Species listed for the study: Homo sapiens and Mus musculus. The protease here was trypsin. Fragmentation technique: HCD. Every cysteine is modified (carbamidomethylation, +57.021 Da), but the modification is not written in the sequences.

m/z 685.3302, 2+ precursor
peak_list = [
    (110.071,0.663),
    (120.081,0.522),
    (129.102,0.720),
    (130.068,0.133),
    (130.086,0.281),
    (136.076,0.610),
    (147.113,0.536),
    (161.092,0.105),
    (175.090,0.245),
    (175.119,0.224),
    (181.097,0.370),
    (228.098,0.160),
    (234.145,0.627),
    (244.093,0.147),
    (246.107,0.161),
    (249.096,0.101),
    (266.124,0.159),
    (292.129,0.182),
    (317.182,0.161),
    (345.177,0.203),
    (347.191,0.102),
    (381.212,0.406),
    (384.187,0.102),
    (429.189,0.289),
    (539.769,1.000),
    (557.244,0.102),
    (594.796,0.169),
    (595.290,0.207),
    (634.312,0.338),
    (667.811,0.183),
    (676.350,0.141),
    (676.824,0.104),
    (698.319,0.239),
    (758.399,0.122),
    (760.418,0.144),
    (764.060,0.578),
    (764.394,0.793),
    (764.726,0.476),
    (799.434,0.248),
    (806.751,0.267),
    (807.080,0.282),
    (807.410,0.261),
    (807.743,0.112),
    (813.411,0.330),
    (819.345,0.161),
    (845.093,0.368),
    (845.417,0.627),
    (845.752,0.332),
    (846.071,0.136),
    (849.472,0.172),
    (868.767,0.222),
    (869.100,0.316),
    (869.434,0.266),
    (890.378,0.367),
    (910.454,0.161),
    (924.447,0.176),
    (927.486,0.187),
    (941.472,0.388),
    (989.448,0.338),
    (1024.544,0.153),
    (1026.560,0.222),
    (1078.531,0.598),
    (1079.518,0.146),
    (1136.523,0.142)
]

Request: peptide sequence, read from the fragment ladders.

Precursor m/z = 685.3302, charge = 2+, neutral mass = 1368.646 Da.

y series (read from the C-terminus; start 19.018, water plus a proton):
y1 147.113: +128.095 = K
y2 234.145: +87.032 = S
y3 381.212: +147.067 = F
y ion 813.411: +432.199 = an unassigned stretch
y ion 941.472: +128.061 = Q
y ion 1078.531: +137.059 = H
From the end of the y ladder to the whole peptide (MH+): 291.12 = a gap, perhaps Q + Y

b ions in order from the N-terminus, measured from a proton (1.007):
b2 292.129: +291.122 = a gap, perhaps Q + Y
b3 429.189: +137.060 = H
b4 557.244: +128.055 = Q
b6 819.345: +262.101 = a gap, perhaps D + F
b7 890.378: +71.033 = A
b8 989.448: +99.070 = V
b9 1136.523: +147.075 = F
MH+ - H2O - last b ion: 215.12 = a gap, perhaps K + S

Putting the steps together: {291.122}HQ{262.101}AVFSK. This is not a full sequence.

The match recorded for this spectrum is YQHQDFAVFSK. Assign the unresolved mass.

YQ accounts for the 291.122 gap (calc. 291.122).
DF accounts for the 262.101 gap (calc. 262.095).
Its calculated mass is 1368.646 Da, and the precursor gives 1368.646.

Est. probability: 0.99
Ion assignments: y_1 at 147.113; y_2 at 234.145; y_3 at 381.212; y_7 at 813.411; y_8 at 941.472; y_9 at 1078.531; y_9²⁺ at 539.769; b_2 at 292.129; b_3 at 429.189; b_4 at 557.244; b_6 at 819.345; b_7 at 890.378; b_8 at 989.448; b_9 at 1136.523; y_1-H2O at 129.102; y_1-NH3 at 130.086; y_8-NH3 at 924.447; y_10-H2O²⁺ at 594.796; y_10-NH3²⁺ at 595.290; internal QD at 244.093; internal QH at 266.124; immonium H at 110.071; immonium F at 120.081; immonium Y at 136.076